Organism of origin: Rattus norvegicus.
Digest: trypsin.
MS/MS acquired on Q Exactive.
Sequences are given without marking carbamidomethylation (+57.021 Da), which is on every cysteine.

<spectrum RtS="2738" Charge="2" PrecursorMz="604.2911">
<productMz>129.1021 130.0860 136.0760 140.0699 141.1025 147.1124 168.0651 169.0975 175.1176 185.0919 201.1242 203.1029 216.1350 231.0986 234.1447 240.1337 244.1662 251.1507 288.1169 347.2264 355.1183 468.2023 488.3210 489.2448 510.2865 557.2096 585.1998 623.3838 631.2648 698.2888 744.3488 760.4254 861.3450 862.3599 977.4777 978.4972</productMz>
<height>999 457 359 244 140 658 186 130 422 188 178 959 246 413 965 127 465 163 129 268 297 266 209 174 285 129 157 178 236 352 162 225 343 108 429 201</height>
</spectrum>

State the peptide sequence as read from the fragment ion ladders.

For precursor m/z 604.2911 and charge 2+: neutral mass 1206.568 Da.

The y series is read from the C-terminus and starts from water plus a proton (19.018):
y1 147.1124: +128.0946 = K
y2 234.1447: +87.0323 = S
y3 347.2264: +113.0817 = L/I
y4 510.2865: +163.0601 = Y
y5 623.3838: +113.0973 = L/I
y6 760.4254: +137.0416 = H
y8 977.4777: +217.0523 = a gap, perhaps C(+57.02) + G
Beyond the last y ion, up to the whole peptide (MH+): 230.10 = a gap, perhaps E + T, or M + V

The b ions, taken from the N-terminus, build up from a proton (1.007):
b2 231.0986: +230.0913 = a gap, perhaps E + T, or M + V
b3 288.1169: +57.0183 = G
b5 585.1998: +297.0829 = a gap, perhaps C(+57.02) + H
b6 698.2888: +113.0890 = L/I
b7 861.3450: +163.0562 = Y
MH+ - H2O - last b ion: 328.22 = a gap that this step does not resolve

Joining the ladders at b 288.1169 and y 760.4254: 160.04 = C(+57.02)

Combined: [230.0913 Da]GCHLYLSK. These steps give only the mass of each gap. L = Leu or Ile.

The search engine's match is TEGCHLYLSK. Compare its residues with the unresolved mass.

The gap of 230.0913 is TE, calculated 230.090.
Its calculated mass is 1206.570 Da, and the precursor gives 1206.568.

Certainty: 0.99
Matched peaks:
y1-H2O 129.1021
y1-NH3 130.0860
imm Y 136.0760
y1 147.1124
a2 203.1029
y2-H2O 216.1350
b2 231.0986
y2 234.1447
int. HL 251.1507
b3 288.1169
y3 347.2264
int. GCH 355.1183
int. GCHL 468.2023
y8++ 489.2448
y4 510.2865
a5 557.2096
b5 585.1998
y5 623.3838
b6 698.2888
y6 760.4254
b7 861.3450
y8 977.4777